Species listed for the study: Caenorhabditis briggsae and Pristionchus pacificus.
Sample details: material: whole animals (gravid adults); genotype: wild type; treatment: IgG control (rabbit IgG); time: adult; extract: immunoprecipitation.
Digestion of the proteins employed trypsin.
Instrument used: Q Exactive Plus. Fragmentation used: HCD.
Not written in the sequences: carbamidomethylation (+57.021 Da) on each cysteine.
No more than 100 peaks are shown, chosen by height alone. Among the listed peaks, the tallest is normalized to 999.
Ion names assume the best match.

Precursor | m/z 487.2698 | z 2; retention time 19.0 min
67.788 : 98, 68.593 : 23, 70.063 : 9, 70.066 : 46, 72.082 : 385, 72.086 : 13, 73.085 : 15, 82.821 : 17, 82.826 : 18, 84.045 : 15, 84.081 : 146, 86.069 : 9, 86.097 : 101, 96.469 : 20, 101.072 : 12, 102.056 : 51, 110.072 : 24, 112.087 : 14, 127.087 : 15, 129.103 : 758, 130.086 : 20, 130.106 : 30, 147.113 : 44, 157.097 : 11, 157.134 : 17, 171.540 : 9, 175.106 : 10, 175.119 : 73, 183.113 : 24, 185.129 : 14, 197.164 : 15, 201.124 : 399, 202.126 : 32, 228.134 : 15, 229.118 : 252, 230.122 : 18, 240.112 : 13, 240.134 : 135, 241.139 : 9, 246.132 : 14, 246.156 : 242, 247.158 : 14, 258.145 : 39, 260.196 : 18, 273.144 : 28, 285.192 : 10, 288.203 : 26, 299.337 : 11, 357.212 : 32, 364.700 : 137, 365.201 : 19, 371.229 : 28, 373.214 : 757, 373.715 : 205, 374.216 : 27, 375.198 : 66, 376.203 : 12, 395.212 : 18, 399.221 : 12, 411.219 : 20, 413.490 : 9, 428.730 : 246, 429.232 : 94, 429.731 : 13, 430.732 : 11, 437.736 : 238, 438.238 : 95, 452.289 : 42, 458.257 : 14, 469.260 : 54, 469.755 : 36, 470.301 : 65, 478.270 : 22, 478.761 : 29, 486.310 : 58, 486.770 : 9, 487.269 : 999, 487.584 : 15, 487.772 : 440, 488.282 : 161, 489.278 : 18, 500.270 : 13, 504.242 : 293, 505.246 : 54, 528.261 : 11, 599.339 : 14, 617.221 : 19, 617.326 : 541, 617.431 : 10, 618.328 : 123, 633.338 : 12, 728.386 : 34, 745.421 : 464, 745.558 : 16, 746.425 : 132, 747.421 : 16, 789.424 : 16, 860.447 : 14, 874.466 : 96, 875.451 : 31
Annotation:
175.119,y1
246.156,y2
375.198,y3
504.242,y4
617.326,y5
745.421,y6
373.214,y6++
874.466,y7
437.736,y7++
229.118,b2
357.212,b3
470.301,b4
599.339,b5
728.386,b6
364.700,b6++
428.730,y7-H2O++
452.289,b4-H2O
201.124,a2
478.270,parent-H2O++
478.761,parent-NH3++
487.269,parent++
240.134,int(EK-H2O)
258.145,int(EK)
371.229,int(EKL)
500.270,int(EKLE)
72.082,immonium V
84.045,immonium E-H2O
84.081,immonium K-NH3
86.097,immonium L/I
102.056,immonium E
112.087,immonium R-NH3
73.085,immonium V isotope
202.126,a2 isotope
230.122,b2 isotope
241.139,int(EK-H2O) isotope
247.158,y2 isotope
365.201,b6++ isotope
373.715,y6++ isotope
374.216,y6++ 2nd isotope
376.203,y3 isotope
429.232,y7-H2O++ isotope
429.731,y7-H2O++ 2nd isotope
438.238,y7++ isotope
487.772,parent++ isotope
505.246,y4 isotope
618.328,y5 isotope
746.425,y6 isotope
Possible identities:
* VEKLEEAR (0.99)
Modifications: none | Monoisotopic mass: 972.5240 Da | Cleavages seen: 7 of 7 | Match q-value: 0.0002 | Measured neutral mass: 972.525 Da